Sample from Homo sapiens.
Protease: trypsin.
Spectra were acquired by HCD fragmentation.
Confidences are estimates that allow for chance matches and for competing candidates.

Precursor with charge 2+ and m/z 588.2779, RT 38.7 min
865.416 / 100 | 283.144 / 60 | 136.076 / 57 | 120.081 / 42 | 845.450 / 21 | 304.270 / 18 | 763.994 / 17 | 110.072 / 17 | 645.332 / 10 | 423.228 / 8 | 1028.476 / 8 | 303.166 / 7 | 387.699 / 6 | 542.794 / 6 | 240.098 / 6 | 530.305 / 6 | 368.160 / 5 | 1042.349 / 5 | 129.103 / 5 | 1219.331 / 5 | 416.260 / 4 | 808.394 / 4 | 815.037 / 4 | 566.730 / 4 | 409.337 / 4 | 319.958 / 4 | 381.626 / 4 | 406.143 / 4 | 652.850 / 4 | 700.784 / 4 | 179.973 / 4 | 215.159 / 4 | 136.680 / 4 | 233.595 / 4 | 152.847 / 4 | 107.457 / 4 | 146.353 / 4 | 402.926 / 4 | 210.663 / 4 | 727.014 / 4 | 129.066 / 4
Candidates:
1. FYGYDNLQR	very high
Mods: none | Calculated mass: 1174.5407 Da | Share of listed intensity explained: 60% | Backbone bonds with an ion: 6 of 8 | Precursor neutral mass: 1174.541 Da
Explained peaks: F immonium at 120.08; Y immonium at 136.08; a2 at 283.14; b3 at 368.16; y3 at 416.26; y4 at 530.31; y5 at 645.33; y6 at 808.39; y7 at 865.42; y8 at 1028.48